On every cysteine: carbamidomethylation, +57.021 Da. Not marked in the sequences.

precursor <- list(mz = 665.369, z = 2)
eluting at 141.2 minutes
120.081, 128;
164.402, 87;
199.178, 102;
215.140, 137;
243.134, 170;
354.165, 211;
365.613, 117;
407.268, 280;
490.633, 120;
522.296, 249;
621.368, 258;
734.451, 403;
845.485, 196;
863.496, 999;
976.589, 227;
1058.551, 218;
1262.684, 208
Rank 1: (-17.03)-QELIEIVDFLK - 99%
Modifications: cyclisation to pyroglutamate on the N-terminus
Calculated mass: 1328.7228 Da
Bonds covered: 6 of 10
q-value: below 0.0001
Marked peaks: 120.081 imm F, 215.140 int. EL-CO, 243.134 int. EL, 354.165 b(3), 407.268 y(3), 522.296 y(4), 621.368 y(5), 734.451 y(6), 845.485 y(7)-H2O, 863.496 y(7), 976.589 y(8)

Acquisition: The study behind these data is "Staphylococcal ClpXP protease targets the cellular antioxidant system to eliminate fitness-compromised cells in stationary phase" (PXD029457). Species of origin: Staphylococcus aureus. Cleaved with trypsin. The experiment used Orbitrap Fusion Lumos as its mass spectrometer.